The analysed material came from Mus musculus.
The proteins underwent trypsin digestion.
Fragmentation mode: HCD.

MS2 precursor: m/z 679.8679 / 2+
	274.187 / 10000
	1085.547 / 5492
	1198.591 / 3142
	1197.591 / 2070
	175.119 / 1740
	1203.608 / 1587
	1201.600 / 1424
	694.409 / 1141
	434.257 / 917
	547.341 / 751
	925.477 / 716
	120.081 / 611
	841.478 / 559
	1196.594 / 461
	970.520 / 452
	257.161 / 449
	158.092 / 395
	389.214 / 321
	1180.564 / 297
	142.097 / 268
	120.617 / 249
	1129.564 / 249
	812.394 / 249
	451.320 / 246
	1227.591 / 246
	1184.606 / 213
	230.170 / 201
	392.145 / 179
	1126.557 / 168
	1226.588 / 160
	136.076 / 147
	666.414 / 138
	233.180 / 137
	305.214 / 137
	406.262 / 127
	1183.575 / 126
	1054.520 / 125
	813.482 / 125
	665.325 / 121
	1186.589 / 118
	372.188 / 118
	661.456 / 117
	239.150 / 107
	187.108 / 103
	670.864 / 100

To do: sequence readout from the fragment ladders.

For the precursor at m/z 679.8679 in charge state 2+, the neutral mass is 1357.721 Da.

y ions in order from the C-terminus, measured from water plus a proton (19.018):
y1 175.119: +156.101 = R
y2 274.187: +99.068 = V
y3 389.214: +115.027 = D
y5 665.325: +276.111 = a gap that may be E + F (this step gives no order)
y6 812.394: +147.069 = F
y7 925.477: +113.083 = L/I
Whole peptide (MH+) minus the last y ion: 433.25 = E with the terminal +304.21

Beginning at a proton (1.007), read the b ions from the N-terminus:
b1 434.257: +433.250 = E with the terminal +304.21
b2 547.341: +113.084 = L/I
b3 694.409: +147.068 = F
b4 841.478: +147.069 = F
b5 970.520: +129.042 = E
b6 1085.547: +115.027 = D
b7 1184.606: +99.059 = V
From the end of the b ladder to the whole peptide (MH+, less water): 156.11 = R

This spectrum was matched to [TMTpro]-ELFFEDVR, which has a computed mass of 1357.720 Da. Telling L from I takes more than these masses.

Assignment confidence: 0.99
Assignments: y2 = 274.187, b6 = 1085.547, y1 = 175.119, b3 = 694.409, b1 = 434.257, b2 = 547.341, y7 = 925.477, imm. F = 120.081, b4 = 841.478, b5 = 970.520, y2-NH3 = 257.161, y1-NH3 = 158.092, y3 = 389.214, y6 = 812.394, b7 = 1184.606, internal FED = 392.145, a3 = 666.414, intact tag = 305.214, a1 = 406.262, a4 = 813.482, y5 = 665.325, y3-NH3 = 372.188, p-H2O²⁺ = 670.864